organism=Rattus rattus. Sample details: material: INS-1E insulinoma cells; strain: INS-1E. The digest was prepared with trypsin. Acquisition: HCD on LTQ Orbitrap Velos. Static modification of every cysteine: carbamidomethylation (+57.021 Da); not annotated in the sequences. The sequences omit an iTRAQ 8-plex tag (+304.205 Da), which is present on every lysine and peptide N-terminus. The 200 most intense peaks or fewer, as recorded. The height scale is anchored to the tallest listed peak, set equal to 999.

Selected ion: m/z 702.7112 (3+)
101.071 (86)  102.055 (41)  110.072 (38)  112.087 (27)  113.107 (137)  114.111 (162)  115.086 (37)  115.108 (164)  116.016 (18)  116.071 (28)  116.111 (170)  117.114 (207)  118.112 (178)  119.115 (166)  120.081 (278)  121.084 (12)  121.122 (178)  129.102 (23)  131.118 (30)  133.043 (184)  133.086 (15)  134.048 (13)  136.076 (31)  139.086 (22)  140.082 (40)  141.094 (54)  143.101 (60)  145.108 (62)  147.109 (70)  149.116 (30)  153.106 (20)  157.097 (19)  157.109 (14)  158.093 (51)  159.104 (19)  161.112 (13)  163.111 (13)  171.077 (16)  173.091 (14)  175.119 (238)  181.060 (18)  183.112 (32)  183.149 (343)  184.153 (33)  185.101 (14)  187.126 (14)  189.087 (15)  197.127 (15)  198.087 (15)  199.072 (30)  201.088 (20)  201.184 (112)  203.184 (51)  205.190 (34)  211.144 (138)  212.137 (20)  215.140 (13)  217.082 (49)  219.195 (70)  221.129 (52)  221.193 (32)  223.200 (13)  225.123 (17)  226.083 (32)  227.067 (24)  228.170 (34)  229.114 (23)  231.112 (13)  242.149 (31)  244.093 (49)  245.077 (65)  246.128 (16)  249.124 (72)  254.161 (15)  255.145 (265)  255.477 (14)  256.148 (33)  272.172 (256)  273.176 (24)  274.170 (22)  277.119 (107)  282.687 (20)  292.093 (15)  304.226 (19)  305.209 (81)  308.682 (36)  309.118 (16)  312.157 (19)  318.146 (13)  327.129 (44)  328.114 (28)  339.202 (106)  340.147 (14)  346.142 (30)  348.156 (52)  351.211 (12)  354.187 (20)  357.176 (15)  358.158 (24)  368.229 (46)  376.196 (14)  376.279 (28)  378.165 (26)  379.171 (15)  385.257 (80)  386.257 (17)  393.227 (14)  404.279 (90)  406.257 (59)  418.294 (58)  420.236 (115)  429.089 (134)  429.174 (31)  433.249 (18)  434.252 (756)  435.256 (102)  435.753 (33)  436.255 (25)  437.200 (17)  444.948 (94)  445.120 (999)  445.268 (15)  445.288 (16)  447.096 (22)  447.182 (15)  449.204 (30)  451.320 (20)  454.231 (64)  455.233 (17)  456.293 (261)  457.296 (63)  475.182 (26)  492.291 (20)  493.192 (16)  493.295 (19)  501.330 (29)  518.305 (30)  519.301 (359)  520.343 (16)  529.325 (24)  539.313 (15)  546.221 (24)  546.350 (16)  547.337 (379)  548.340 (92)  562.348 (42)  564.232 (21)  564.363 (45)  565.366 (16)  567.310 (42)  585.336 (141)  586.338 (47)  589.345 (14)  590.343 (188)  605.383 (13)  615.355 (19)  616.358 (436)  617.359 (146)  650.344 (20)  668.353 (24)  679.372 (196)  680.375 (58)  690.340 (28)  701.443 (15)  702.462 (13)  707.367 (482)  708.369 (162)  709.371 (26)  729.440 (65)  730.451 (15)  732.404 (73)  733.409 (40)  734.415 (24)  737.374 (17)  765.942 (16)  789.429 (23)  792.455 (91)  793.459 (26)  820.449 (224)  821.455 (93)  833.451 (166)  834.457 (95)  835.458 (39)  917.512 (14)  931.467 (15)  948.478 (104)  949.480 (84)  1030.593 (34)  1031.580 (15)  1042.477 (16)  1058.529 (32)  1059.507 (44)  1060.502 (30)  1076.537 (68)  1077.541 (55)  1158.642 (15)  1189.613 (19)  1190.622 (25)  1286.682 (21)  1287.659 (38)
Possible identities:
1. ELCLPLQDTFEALPR (99%)
Modified residues: only the fixed ones
Molecular formula: C87[13C]7H152N23[15N]O28S
Monoisotopic mass: 2105.1134 Da
Precursor mass error: -0.8 ppm
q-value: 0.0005
From protein: Consortin, connexin sorting protein (Cnst, A0A8I5ZKG8)
Location: 518-532
Measured neutral mass: 2105.112 Da
Residues whose order the peaks leave open: none
Explained peaks: immonium Q at 101.071, immonium E at 102.055, immonium R-NH3 at 112.087, reporter ion at 113.107, reporter ion at 114.111, reporter ion at 115.108, reporter ion at 116.111, reporter ion at 117.114, reporter ion at 118.112, reporter ion at 119.115, reporter ion at 121.122, immonium C(cam) at 133.043, immonium C(cam) M+1 at 134.048, y1-H2O at 157.109, y1-NH3 at 158.093, int EA-CO at 173.091, y1 at 175.119, int LP-CO at 183.149, int LP-CO M+1 at 184.153, int DT-CO at 189.087, int DT-H2O at 199.072, int EA at 201.088, int LP at 211.144, int DT at 217.082, int TF-CO at 221.129, int TF-H2O at 231.112, int LQ at 242.149, int QD at 244.093, int TF at 249.124, y2-H2O at 254.161, y2-NH3 at 255.145, y2-NH3 M+1 at 256.148, y2 at 272.172, y2 M+1 at 273.176, int FE at 277.119, cleaved tag at 305.209, int PLQ at 339.202, int FEA at 348.156, int LQD at 357.176, y3-NH3 at 368.229, int TFE at 378.165, y3 at 385.257, y3 M+1 at 386.257, a1 at 406.257, b1 at 434.252, b1 M+1 at 435.256, b1 M+2 at 436.255, int TFEA at 449.204, int PLQD at 454.231, int PLQD M+1 at 455.233, y4 at 456.293, y4 M+1 at 457.296, int DTFE at 493.192, b2-H2O at 529.325, b2 at 547.337, b2 M+1 at 548.340, y5 at 585.336, y5 M+1 at 586.338, a3 at 679.372, a3 M+1 at 680.375, b3 at 707.367, b3 M+1 at 708.369, b3 M+2 at 709.371, y6 at 732.404, y6 M+1 at 733.409, a4 at 792.455, a4 M+1 at 793.459, b4 at 820.449, b4 M+1 at 821.455, y7 at 833.451, y7 M+1 at 834.457, b5 at 917.512, y8 at 948.478, y8 M+1 at 949.480, b6 at 1030.593, b6 M+1 at 1031.580, y9-H2O at 1058.529, y9-NH3 at 1059.507, y9-NH3 M+1 at 1060.502, y9 at 1076.537, y9 M+1 at 1077.541, b7 at 1158.642, y10 at 1189.613, y10 M+1 at 1190.622, y11 at 1286.682
Probably mixed in: DFTSEQIDEILQNHTEIVFAR (4+, m/z 703.11): y3 at 393.227, y4 at 492.291, b2 at 567.310, y5 at 605.383, b3 at 668.353, y6 at 734.415, y7 at 835.458